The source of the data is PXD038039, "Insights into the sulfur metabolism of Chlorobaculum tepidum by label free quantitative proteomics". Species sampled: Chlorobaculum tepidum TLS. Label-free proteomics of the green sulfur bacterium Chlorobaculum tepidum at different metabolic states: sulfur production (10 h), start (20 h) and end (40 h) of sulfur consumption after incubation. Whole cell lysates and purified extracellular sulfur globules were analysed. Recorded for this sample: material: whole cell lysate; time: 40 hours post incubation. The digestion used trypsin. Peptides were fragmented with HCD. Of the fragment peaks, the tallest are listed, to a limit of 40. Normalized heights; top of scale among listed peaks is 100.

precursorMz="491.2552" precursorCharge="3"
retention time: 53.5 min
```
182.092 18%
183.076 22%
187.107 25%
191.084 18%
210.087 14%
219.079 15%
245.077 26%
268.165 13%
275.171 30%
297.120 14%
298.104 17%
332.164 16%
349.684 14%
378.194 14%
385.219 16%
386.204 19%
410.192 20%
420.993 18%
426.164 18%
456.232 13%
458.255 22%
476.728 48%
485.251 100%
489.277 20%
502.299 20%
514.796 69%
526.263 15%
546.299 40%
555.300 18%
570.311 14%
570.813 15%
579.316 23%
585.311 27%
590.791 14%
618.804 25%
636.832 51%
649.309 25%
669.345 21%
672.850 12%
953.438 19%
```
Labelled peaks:
m/z 275.171: y(3) +GAK
m/z 502.299: y(5) +VQ
m/z 458.255: y(8)^2+ +RQE
m/z 514.796: y(9)^2+ +I
m/z 579.316: y(10)^2+ +E
m/z 636.832: y(11)^2+ +D
m/z 385.219: y(4)-H2O
m/z 386.204: y(4)-NH3
m/z 570.311: y(10)-H2O^2+
m/z 182.092: b(2)-H2O
m/z 183.076: b(2)-NH3
m/z 297.120: b(3)-H2O
m/z 298.104: b(3)-NH3
m/z 426.164: b(4)-H2O
m/z 953.438: b(8)-NH3
m/z 476.728: b(8)-H2O^2+
m/z 526.263: b(9)-H2O^2+
m/z 618.804: b(11)-H2O^2+
m/z 485.251: parent-H2O^3+
m/z 245.077: internal DE
m/z 570.813: y(10)-H2O^2+ M+1
Ranked matches:
- QADEIRQEVQGAK, probability 99%
Chemical formula: C60H102N20O23
Theoretical neutral mass: 1470.7427 Da
Precursor error: +0.7 ppm
Matched intensity: 63%
Cleavages seen: 6 of 12
Protein: OmpA family protein (CT1353, Q8KCR0)
Position in protein: 84-96
Precursor neutral mass: 1470.744 Da
Order taken from the database: Q1-A2, R6-E8, V9-Q10, G11-K13